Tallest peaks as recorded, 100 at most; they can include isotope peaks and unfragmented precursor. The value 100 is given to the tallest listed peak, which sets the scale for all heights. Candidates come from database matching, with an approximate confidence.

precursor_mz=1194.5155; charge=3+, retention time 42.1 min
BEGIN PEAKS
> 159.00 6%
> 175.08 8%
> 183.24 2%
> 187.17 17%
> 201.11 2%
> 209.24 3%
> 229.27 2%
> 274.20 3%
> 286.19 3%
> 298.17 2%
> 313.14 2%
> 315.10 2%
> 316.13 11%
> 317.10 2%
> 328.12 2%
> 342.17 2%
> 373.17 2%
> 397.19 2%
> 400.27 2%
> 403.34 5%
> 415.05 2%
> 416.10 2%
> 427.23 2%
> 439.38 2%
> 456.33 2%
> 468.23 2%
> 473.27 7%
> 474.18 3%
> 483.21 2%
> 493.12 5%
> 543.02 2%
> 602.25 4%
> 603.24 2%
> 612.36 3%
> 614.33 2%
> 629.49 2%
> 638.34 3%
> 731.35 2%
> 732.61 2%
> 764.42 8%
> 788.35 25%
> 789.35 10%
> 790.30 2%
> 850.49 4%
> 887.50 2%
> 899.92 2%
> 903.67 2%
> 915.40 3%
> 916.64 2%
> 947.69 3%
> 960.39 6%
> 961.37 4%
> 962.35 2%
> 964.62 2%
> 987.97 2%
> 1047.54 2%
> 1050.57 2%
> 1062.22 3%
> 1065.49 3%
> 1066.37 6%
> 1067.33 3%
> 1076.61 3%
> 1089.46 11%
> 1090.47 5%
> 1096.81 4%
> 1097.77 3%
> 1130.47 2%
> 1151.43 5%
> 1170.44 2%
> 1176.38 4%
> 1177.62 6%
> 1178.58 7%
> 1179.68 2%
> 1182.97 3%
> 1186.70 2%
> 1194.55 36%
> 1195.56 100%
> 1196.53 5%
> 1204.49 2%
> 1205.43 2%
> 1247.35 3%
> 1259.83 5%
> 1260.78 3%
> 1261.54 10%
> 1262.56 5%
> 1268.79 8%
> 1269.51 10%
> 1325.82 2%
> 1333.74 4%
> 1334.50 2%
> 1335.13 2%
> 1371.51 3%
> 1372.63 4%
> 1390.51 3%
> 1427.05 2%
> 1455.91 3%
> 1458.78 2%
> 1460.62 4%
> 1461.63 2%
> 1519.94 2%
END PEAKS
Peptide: GEEVEGAGWMPGREPTTHAEAQGDEGDGEEGLQR, 99%
Molecular formula: C146H221N45O59S
Theoretical neutral mass: 3580.5397 Da
Mass error: -4.2 ppm
Matched intensity: 33%
From protein: Protein AHNAK2 (AHNAK2, Q8IVF2)
Residues: 529-562
Organism: Homo sapiens
Annotated peaks: 788.35 is y7; 187.17 is b2; 316.13 is b3; 1089.46 is y10; 1261.54 is y12; 789.35 is y7 isotope; 1268.79 is y24^2; 175.08 is y1; 473.27 is y4; 960.39 is y9; 1090.47 is y10 isotope; 1262.56 is y12 isotope; 602.25 is y5; 1460.62 is y14; 1455.91 is y27^2; 1247.35 is b24^2; 474.18 is y4 isotope; 915.40 is b9; 298.17 is b3-H2O; 416.10 is y3; 1427.05 is y26^2; 415.05 is b4; 397.19 is b4-H2O; 456.33 is y4-NH3; 987.97 is b19-H2O^2; 731.35 is y6; 603.24 is y5 isotope; 1204.49 is y11; 1519.94 is y29^2; 1461.63 is y14 isotope; 1205.43 is y11 isotope

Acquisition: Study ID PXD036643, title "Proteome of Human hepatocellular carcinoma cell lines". The biological material was derived from Homo sapiens. Digestion: trypsin. Note that the data were acquired on Q Exactive HF with HCD fragmentation. Fragment m/z values are accurate only to about 0.5.